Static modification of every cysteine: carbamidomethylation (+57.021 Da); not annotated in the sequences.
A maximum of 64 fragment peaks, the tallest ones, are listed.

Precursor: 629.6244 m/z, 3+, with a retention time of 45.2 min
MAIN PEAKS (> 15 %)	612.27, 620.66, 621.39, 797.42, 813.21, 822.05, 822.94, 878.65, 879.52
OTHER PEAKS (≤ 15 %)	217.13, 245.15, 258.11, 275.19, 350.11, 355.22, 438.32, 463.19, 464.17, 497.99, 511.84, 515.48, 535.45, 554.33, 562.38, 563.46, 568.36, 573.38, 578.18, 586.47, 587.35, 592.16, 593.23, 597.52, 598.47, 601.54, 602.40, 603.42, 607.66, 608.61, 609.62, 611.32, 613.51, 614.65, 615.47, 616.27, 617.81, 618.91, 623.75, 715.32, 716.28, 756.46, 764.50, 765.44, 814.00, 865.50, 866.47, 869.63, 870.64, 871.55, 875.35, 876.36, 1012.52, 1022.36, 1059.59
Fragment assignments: 568.36 = y4, 715.32 = y5, 875.35 = y6, 1022.36 = y7, 511.84 = y7++, 562.38 = y8++, 756.46 = y11++, 822.05 = y12++, 878.65 = y13++, 245.15 = b2, 764.50 = b6, 865.50 = b7, 1012.52 = b8, 258.11 = y2-H2O, 497.99 = b8-H2O++, 797.42 = b12-H2O++, 217.13 = a2, 623.75 = prec-H2O+++, 716.28 = y5 isotope, 765.44 = b6 isotope, 866.47 = b7 isotope, 876.36 = y6 isotope
Suggested sequence: MLMKFLTFCM[Oxidation]EYEK
Chance of being right: 0.99
Calculated monoisotopic mass: 1885.8487 Da
Intensity explained: 45%
Backbone bonds with an ion: 8 of 13
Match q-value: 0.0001
Measured neutral mass: 1885.851 Da
Order not fixed by the main ion series: K4-L6, E11-K14

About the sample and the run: The sample: run type: standard; material: synthetic tryptic peptide pool. The instrument was Orbitrap Fusion ETD, and the fragmentation method was CID. The fragment scans are low resolution (about ±0.5 m/z). The peptides are synthetic standards.